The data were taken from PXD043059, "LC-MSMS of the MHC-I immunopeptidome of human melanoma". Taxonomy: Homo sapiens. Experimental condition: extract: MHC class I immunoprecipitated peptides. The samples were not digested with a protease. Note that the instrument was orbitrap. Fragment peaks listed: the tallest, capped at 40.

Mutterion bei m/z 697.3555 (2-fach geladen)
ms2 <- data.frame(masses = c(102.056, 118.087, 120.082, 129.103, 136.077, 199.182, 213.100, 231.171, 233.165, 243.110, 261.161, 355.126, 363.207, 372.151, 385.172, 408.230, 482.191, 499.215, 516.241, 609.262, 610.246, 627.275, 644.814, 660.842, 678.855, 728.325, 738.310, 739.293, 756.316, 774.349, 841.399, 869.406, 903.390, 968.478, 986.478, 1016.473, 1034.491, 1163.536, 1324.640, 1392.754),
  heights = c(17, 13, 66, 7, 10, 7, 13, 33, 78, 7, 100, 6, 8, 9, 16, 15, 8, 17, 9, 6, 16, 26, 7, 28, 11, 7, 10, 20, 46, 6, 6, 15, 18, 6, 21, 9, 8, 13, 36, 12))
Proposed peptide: FLFPGTENQELV (fairly high)
PTMs: none | Elemental formula: C65H96N14O20 | Intensity explained: 58% | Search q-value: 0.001 | Protein's organism: Homo sapiens | Neutral mass: 1392.696 Da
Peaks accounted for:
102.056	imm. E
118.087	y1
120.082	imm. F
231.171	y2
233.165	a2
243.110	internal NQ
261.161	b2
372.151	internal ENQ
385.172	internal PGTE
408.230	b3
499.215	internal PGTEN
627.275	internal PGTENQ
968.478	y9-H2O
986.478	y9
1034.491	b9
1163.536	b10